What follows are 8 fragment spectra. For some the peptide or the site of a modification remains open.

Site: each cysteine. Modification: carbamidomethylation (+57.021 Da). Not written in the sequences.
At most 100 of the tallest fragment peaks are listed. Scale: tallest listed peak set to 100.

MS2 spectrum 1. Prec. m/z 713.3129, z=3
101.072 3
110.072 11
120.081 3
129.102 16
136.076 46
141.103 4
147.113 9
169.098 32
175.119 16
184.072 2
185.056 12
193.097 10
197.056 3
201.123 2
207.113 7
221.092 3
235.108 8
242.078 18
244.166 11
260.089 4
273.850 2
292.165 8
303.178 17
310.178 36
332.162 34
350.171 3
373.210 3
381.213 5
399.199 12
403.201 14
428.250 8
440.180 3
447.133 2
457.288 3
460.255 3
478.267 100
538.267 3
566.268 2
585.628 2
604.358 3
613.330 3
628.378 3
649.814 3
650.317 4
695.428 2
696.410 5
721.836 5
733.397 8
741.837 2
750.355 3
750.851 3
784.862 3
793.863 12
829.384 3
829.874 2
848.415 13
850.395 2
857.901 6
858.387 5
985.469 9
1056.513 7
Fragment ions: imm. Y (136.076); b3-H2O (242.078); y1-H2O (129.102); y7 (848.415); y16++ (793.863); b2-H2O (185.056); y2 (244.166); imm. H (110.072); y8 (985.469); y1 (147.113); y6 (733.397); y9 (1056.513); y18++ (857.901); y14++ (721.836); y12++ 13C (650.317); b3 (260.089); y12++ (649.814); imm. Q (101.072); y15++ 13C (750.851); y16-H2O++ (784.862); y15++ (750.355); y4 (457.288); imm. F (120.081); y5 (604.358); y17++ (829.384); y15-NH3++ (741.837)
ID: DSGYGASGGSGGQAHDEFGRPK via the M+1 peak (99%)

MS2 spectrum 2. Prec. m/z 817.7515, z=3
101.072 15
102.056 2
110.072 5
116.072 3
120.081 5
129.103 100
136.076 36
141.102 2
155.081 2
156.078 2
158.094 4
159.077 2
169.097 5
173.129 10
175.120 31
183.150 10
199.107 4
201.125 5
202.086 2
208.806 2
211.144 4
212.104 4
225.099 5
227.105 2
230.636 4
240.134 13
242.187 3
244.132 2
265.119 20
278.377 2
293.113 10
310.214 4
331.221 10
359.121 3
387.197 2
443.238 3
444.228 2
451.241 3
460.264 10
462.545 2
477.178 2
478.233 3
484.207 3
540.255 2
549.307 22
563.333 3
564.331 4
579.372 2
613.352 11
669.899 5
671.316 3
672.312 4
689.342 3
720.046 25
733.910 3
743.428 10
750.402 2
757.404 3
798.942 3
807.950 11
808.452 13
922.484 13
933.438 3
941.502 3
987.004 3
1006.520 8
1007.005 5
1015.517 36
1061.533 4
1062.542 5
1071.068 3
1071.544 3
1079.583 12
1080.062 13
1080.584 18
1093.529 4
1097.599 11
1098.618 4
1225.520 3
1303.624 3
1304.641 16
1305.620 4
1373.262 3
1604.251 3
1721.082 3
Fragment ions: y18++ (1015.517); imm. Y (136.076); y1 (175.120); y19+++ (720.046); y10++ (549.307); a2 (265.119); y10-NH3 (1080.584); y16++ (922.484); y14++ 13C (808.452); y19++ (1079.583); y10 (1097.599); y11++ (613.352); y14++ (807.950); y3 (460.264); int(PI-CO) (183.150); y2 (331.221); y13++ (743.428); b2 (293.113); y18-H2O++ (1006.520); imm. F (120.081); y12++ (669.899); y18-NH3++ (1007.005); int(PI) (211.144); y3++ (230.636); y6-NH3 (672.312); y1-NH3 (158.094); int(PIV) (310.214); y6 (689.342); b4 (478.233); b10 (1225.520); int(END) (359.121); y14-H2O++ (798.942); y17++ (987.004); y19-NH3++ (1071.068); int(LK) (242.187); y6-H2O (671.316); y3-NH3 (443.238); imm. E (102.056)
ID: YEKGENDEFLKPIVVGGDERR via the M+1 peak (99%)

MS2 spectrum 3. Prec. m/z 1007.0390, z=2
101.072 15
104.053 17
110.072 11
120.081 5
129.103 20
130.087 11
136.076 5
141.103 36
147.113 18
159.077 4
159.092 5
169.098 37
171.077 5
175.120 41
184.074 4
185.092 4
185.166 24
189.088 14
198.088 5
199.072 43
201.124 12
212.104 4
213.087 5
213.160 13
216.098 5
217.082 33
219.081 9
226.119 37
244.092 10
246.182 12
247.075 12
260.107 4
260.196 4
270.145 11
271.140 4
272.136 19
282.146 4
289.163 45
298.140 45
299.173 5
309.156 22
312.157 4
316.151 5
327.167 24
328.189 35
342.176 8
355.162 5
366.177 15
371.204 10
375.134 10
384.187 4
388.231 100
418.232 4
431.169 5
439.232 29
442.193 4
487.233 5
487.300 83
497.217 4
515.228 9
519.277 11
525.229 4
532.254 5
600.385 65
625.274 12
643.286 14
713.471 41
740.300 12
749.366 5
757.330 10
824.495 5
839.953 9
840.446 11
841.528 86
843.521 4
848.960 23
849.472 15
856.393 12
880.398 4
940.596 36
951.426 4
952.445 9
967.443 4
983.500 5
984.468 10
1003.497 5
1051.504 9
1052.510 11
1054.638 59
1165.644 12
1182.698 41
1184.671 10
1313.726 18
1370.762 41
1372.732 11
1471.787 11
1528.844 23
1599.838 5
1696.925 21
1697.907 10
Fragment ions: y3 (388.231); y7 (841.528); y4 (487.300); y5 (600.385); y9 (1054.638); y2 (289.163); b3-H2O (298.140); b2-H2O (199.072); y6 (713.471); y12 (1370.762); y10 (1182.698); y1 (175.120); int(PAG) (226.119); int(PA) (169.098); y8 (940.596); int(PA-CO) (141.103); b2 (217.082); int(LV-CO) (185.166); int(PAGT) (327.167); y16++ (848.960); y14 (1528.844); y16 (1696.925); y2-NH3 (272.136); y11 (1313.726); imm. M (104.053); imm. Q (101.072); a2 (189.088); int(LV) (213.160); int(TV) (201.124); y16-NH3++ (840.446); y3-NH3 (371.204); int(PAGTGM) (515.228); y16-H2O++ (839.953); int(QNV) (342.176); int(GMQN) (431.169); b3 (316.151); int(GTG-H2O) (198.088); int(GTG) (216.098); y7-NH3 (824.495); int(MQ) (260.107); int(PAGTG) (384.187); int(GT) (159.077)
ID: DTVPAGTGMQNVQLLVVNR via the M+1 peak (99%)

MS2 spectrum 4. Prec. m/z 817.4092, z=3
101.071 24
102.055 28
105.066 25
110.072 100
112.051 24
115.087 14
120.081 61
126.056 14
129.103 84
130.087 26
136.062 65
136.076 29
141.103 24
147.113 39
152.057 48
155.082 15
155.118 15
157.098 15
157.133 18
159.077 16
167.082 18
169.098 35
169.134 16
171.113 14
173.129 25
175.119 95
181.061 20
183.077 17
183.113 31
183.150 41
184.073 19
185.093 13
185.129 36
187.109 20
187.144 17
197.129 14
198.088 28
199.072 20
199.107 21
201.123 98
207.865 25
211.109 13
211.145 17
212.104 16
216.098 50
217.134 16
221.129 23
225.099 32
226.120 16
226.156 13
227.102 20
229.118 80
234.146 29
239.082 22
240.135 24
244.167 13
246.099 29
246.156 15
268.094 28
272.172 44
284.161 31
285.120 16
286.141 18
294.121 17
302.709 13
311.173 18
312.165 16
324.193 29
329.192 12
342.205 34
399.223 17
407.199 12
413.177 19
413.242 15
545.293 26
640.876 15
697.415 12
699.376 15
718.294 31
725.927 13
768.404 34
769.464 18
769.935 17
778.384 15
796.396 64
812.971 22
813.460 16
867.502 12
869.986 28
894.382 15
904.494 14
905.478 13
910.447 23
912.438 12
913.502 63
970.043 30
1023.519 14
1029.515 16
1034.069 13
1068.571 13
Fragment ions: y1 (175.119); y18++ (913.502); b2 (216.098); y19++ (970.043); y17++ (869.986); b2-H2O (198.088); imm. Q (101.071); y16++ (812.971); b2-NH3 (199.072); b4-H3PO4 (413.177); b3-H3PO4 (285.120); y3-NH3 (312.165); y12++ (640.876); b18-H3PO4++ (904.494); y14++ (725.927); y20++ (1034.069); y21-H3PO4++ (1068.571); y3 (329.192); y13++ (697.415); y8 (867.502)
ID: SQS[Phospho]QLSNSSGLGISRPILSQPGR via the M+1 peak (98%)

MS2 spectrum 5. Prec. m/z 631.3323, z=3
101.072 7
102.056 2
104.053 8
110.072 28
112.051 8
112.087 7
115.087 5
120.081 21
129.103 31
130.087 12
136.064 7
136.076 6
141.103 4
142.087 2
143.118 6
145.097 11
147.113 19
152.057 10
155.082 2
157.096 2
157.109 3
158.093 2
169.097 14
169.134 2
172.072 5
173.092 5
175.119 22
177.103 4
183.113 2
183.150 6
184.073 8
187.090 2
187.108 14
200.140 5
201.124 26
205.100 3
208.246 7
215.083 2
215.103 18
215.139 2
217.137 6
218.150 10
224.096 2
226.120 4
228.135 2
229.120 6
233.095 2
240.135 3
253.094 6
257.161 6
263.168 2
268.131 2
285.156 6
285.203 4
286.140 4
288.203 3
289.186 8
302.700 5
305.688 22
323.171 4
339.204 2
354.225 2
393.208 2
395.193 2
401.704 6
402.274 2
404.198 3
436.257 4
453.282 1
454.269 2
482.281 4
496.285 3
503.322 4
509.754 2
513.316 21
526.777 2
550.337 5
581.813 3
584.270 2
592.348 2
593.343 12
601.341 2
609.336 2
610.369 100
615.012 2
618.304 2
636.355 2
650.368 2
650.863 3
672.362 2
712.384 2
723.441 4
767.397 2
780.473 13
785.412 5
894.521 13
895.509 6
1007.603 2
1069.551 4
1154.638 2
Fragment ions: y5 (610.369); y5++ (305.688); y1 (175.119); y4 (513.316); y8 (894.521); y7 (780.473); y5-NH3 (593.343); imm. M (104.053); imm. Q (101.072); imm. R-NH3 (112.087); int(LNG) (285.156); y4++ (257.161); b7-H3PO4 (785.412); b2 (285.203); int(LPPQ) (436.257); b10-H3PO4 (1069.551); b4-H3PO4 (482.281); int(PPQ) (323.171); y4-NH3 (496.285); y1-H2O (157.109); y2 (288.203); b3-H3PO4 (354.225); y9 (1007.603); b10++ (584.270); int(PQL) (339.204); y1-NH3 (158.093); b7-H3PO4++ (393.208)
ID: RKS[Phospho]QATMLNGLPPQLR via the M+2 peak (85%); alternatively RKSQAT[Phospho]MLNGLPPQLR via the M+2 peak (15%)
The site of the modification is ambiguous.

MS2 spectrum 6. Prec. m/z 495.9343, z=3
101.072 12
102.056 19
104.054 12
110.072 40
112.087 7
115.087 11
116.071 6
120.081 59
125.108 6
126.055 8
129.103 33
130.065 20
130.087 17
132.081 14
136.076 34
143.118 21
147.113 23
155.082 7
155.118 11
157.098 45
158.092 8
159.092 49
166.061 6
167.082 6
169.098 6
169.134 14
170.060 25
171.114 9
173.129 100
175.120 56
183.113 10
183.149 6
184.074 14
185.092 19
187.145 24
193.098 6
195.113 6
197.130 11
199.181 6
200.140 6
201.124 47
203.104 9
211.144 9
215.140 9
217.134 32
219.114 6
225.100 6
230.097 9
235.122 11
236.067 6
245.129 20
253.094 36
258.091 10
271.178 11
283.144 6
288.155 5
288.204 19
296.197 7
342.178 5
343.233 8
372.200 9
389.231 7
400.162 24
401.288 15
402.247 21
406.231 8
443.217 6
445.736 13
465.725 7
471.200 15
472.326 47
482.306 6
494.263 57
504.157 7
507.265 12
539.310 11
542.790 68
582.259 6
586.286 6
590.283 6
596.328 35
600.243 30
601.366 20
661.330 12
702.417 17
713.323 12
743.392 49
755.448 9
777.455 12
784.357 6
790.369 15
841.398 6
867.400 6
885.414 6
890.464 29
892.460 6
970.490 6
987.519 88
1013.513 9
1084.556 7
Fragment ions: a2 (173.129); y9 (987.519); y10++ (542.790); imm. F (120.081); y9++ (494.263); y1 (175.120); y7 (743.392); b2 (201.124); int(SP-CO) (157.098); imm. H (110.072); y6 (596.328); int(PF-CO) (217.134); y8 (890.464); y4 (402.247); int(GI-CO) (143.118); int(PF) (245.129); y2 (288.204); int(SP) (185.092); y8++ (445.736); y5 (539.310); y2-NH3 (271.178); b2-H2O (183.113); int(GI) (171.114); y7++ (372.200); y1-NH3 (158.092); b3-H2O (296.197); imm. R-NH3 (112.087); int(PP) (195.113); int(SP-H2O) (167.082); y9-NH3 (970.490); int(SIS) (288.155)
ID: LSISPPFFGHGGIR via the M+1 peak (90%)

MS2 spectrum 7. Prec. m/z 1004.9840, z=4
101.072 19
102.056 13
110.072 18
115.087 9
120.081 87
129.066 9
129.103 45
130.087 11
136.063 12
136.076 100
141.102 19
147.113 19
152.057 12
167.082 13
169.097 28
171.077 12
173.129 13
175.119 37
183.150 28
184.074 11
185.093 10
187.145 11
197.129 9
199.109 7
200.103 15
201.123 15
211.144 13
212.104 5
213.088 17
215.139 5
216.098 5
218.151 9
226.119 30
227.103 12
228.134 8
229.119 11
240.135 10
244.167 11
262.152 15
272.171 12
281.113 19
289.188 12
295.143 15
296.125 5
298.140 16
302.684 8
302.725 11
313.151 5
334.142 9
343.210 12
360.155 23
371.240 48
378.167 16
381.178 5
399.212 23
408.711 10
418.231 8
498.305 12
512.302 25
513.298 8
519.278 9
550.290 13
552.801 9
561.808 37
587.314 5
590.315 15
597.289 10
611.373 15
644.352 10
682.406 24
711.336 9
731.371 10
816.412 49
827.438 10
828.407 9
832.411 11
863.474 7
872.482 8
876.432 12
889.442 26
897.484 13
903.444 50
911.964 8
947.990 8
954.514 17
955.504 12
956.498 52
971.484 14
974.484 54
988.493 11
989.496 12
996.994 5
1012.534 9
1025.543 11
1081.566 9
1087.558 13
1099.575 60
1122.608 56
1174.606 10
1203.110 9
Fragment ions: imm. Y (136.076); y10 (974.484); y9 (903.444); y8 (816.412); b3 (371.240); y1-H2O (129.103); b10-H3PO4++ (512.302); y1 (147.113); imm. Q (101.072); int(PEA) (298.140); y6 (590.315); y2-NH3 (201.123); imm. E (102.056); y11 (1087.558); y3 (289.188); b17++ (876.432); a2 (187.145); y1-NH3 (130.087); b17-H3PO4++ (827.438); y8++ (408.711); y12 (1174.606); b14-H2O++ (711.336); b2-H2O (197.129); y2 (218.151); y5 (519.278); b18++ (911.964); y4 (418.231); b2 (215.139); b20-H2O++ (996.994)
ID: TLRPGS[Phospho]KTSISSGSIAQASTYSGSTAYTSIASPEATEAAK via the M+2 peak (35%); alternatively TLRPGSKTS[Phospho]ISSGSIAQASTYSGSTAYTSIASPEATEAAK via the M+2 peak (20%); alternatively TLRPGSKT[Phospho]SISSGSIAQASTYSGSTAYTSIASPEATEAAK via the M+2 peak (15%); alternatively TLRPGSKTSISSGS[Phospho]IAQASTYSGSTAYTSIASPEATEAAK via the M+2 peak (5%)
The site of the modification is ambiguous.

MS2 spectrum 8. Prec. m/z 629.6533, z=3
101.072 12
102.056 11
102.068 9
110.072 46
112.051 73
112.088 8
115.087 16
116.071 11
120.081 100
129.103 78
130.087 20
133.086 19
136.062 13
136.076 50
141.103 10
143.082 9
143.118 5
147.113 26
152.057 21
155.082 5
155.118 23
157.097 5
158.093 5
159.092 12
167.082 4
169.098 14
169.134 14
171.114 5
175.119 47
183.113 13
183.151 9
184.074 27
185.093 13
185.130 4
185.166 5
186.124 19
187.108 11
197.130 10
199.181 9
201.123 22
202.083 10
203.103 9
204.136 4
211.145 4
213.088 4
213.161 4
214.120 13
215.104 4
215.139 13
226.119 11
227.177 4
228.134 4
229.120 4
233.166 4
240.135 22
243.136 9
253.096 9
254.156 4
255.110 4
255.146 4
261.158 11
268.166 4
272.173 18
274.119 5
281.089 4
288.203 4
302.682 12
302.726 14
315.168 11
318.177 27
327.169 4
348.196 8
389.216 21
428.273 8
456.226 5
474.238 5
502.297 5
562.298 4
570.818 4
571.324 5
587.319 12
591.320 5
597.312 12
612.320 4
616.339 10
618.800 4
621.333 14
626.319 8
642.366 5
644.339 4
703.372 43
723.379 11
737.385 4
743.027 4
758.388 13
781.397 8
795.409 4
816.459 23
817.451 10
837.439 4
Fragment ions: imm. F (120.081); y1-H2O (129.103); y8 (703.372); y4 (318.177); y1 (147.113); y9 (816.459); b3-H3PO4 (240.135); y5 (389.216); y1-NH3 (130.087); y2-H2O (186.124); b2-H3PO4 (183.113); b8-H3PO4 (758.388); b6-H3PO4 (587.319); y2-NH3 (187.108); y3 (261.158); int(ISN) (315.168); y7 (616.339); y6-NH3++ (243.136); a2 (253.096); b5-H3PO4 (474.238); y6 (502.297); b7-H3PO4 (644.339); b2 (281.089); b4-H3PO4 (327.169); y2 (204.136)
ID: S[Phospho]LGSFIGNTLISNLAGGGK via the M+1 peak (65%); alternatively SLGS[Phospho]FIGNTLISNLAGGGK via the M+1 peak (25%); alternatively SLGSFIGNT[Phospho]LISNLAGGGK via the M+1 peak (10%)
The site of the modification is ambiguous.

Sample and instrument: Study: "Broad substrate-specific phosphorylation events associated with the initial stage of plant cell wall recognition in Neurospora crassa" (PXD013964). Sample from Neurospora crassa. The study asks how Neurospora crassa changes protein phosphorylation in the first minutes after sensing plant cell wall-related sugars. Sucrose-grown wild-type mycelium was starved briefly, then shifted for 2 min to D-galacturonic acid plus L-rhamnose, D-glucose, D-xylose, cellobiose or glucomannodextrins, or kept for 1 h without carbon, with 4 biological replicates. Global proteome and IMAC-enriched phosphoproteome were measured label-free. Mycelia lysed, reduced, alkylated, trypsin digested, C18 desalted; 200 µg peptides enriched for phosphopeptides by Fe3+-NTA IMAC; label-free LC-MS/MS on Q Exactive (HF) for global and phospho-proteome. Proteolytic enzyme: trypsin.